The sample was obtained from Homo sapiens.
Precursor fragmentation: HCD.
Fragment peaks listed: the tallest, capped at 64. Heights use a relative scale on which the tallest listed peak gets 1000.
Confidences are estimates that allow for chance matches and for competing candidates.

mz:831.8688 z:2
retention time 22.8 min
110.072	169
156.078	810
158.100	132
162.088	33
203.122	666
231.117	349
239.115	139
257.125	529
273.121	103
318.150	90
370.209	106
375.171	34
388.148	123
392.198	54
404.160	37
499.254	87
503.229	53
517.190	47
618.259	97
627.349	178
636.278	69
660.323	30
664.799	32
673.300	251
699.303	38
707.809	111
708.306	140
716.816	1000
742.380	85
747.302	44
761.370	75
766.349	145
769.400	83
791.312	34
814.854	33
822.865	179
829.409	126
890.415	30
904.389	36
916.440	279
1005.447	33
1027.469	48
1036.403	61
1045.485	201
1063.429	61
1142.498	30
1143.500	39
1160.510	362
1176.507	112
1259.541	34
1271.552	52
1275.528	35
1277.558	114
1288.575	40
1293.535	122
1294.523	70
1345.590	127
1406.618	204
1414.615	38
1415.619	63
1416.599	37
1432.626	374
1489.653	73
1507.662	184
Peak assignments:
y13(2+): 716.816
y1: 156.078
a2: 203.122
y2: 257.125
y13: 1432.626
y10: 1160.510
b2: 231.117
y8: 916.440
y12(2+): 673.300
b13: 1406.618
y9: 1045.485
b14: 1507.662
precursor-H2O(2+): 822.865
y5: 627.349
imm(H): 110.072
y14(2+): 766.349
y13-NH3(2+): 708.306
y2-H2O: 239.115
y12: 1345.590
y7: 829.409
SGQD internal: 388.148
b12: 1293.535
y13-H2O(2+): 707.809
y3: 370.209
SGQ internal: 273.121
b6: 618.259
b3: 318.150
y4: 499.254
y6: 742.380
b14-H2O: 1489.653
y11-NH3(2+): 636.278
y13-H2O iso1: 1415.619
b10: 1036.403
b5: 503.229
y11-NH3: 1271.552
y9-H2O: 1027.469
b7: 747.302
y11: 1288.575
y10-H2O iso1: 1143.500
y13-H2O: 1414.615
b12-H2O: 1275.528
b4: 375.171
y10-H2O: 1142.498
Likeliest peptide: MVSGQDESSDKEITH - 0.99
Modified residues: none; Monoisotopic mass: 1661.7203 Da; Mass error: +1.7 ppm; Matched intensity: 87%; Cleavages seen: 14 of 14; Protein: Protein DDI1 homolog 1 (DDI1, Q8WTU0); Location: 372-386; Organism: Homo sapiens; Neutral mass: 1661.723 Da; Order not fixed by the main ion series: none